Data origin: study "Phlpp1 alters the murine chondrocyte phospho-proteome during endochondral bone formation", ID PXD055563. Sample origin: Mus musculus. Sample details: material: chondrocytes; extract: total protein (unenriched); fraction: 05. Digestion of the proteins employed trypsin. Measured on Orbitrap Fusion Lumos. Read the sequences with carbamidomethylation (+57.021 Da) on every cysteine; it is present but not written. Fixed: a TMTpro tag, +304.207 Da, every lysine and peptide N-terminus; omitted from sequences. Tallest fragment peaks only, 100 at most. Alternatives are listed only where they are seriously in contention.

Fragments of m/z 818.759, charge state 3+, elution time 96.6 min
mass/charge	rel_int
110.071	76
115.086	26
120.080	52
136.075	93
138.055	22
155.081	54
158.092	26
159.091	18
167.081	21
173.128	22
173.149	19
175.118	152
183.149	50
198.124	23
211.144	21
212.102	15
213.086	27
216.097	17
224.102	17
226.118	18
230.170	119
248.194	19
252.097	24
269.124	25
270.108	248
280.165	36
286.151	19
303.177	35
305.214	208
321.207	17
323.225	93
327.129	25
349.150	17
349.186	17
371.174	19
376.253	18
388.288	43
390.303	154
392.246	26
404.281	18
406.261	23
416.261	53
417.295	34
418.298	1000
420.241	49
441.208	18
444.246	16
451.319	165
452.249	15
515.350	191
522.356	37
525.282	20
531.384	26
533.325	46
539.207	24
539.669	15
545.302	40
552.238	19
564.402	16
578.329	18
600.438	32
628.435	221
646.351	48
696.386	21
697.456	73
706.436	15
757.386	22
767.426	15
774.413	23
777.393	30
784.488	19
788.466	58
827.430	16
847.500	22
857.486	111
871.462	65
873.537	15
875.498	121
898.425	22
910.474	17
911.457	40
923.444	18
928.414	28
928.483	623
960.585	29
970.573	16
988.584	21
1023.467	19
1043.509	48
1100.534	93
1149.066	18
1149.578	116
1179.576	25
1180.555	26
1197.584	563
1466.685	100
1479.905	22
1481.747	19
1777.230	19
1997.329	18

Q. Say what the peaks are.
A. 175.118 [y1] | 303.177 [y2] | 416.261 [y3] | 545.302 [y4] | 646.351 [y5] | 774.413 [y6] | 871.462 [y7] | 928.483 [y8] | 1043.509 [y9] | 1100.534 [y10] | 1197.584 [y11] | 1466.685 [y14] | 418.298 [b1] | 515.350 [b2] | 628.435 [b3] | 788.466 [b4] | 875.498 [b5] | 988.584 [b6] | 158.092 [y1-NH3] | 286.151 [y2-NH3] | 757.386 [y6-NH3] | 910.474 [y8-H2O] | 911.457 [y8-NH3] | 1179.576 [y11-H2O] | 1180.555 [y11-NH3] | 857.486 [b5-H2O] | 970.573 [b6-H2O] | 390.303 [a1] | 600.438 [a3] | 847.500 [a5] | 960.585 [a6] | 155.081 [internal-PG] | 183.149 [internal-PL-CO] | 198.124 [internal-PQ-CO] | 211.144 [internal-PL] | 213.086 [internal-DP] | 226.118 [internal-PQ] | 270.108 [internal-PGD] | 327.129 [internal-GDPG] | 371.174 [internal-PLC] | 539.207 [internal-PGDPGD] | 552.238 [internal-PGDGPQ] | 305.214 [whole tag]

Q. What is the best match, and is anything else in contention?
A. LPLCSLPGDPGDGPQTELQR
P(correct): 99%

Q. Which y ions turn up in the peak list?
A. y1, y2, y3, y4, y5, y6, y7, y8, y9, y10, y11 and y14.

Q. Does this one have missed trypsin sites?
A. The peptide contains none.

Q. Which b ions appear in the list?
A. b1, b2, b3, b4, b5 and b6.